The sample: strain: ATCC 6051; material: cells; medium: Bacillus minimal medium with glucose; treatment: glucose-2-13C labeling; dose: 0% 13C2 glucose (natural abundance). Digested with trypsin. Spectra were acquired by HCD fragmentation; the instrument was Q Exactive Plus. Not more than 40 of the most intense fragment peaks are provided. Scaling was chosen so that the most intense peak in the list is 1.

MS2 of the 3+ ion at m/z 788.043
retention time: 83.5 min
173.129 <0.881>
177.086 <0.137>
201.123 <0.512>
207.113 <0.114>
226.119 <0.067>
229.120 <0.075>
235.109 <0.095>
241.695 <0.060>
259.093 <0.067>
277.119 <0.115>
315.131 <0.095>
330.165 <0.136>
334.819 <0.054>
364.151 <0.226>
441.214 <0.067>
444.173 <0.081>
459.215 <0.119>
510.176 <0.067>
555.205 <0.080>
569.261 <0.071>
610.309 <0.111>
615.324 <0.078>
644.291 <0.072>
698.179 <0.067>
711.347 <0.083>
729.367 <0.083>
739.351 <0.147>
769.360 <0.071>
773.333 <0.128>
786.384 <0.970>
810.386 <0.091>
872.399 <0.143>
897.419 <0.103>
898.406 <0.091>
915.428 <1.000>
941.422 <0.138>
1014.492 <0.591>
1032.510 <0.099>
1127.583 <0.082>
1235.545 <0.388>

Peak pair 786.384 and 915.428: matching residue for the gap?
For a gap of 129.044, the match is glutamate (E), with residue mass 129.043.

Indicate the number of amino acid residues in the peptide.
Residue count: 22.

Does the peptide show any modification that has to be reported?
No.

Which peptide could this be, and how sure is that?
SLEEGQEVSFEIVEGNRGPQAS
Certainty: 0.99

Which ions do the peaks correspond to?
ion	m/z
a2	173.13
y2	177.09
b2	201.12
internal SF-CO	207.11
internal PQ	226.12
internal EV	229.12
internal SF	235.11
internal EE	259.09
internal FE	277.12
internal EGQ	315.13
b3	330.17
internal SFE	364.15
y5-H2O	441.21
internal EEGQ	444.17
b4	459.22
y6	615.32
b6	644.29
y7-H2O	711.35
y7	729.37
y8-NH3	769.36
b7	773.33
y8	786.38
b8	872.40
y9-H2O	897.42
y9-NH3	898.41
y9	915.43
b9-H2O	941.42
y10	1014.49
y11	1127.58
b11	1235.55

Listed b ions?
b2, b3, b4, b6, b7, b8 and b11.

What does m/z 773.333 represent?
The ion at m/z 773.333 is b7, corresponding to the first 7 residues (SLEEGQE), charge 1+.

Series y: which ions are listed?
y2, y6, y7, y8, y9, y10 and y11.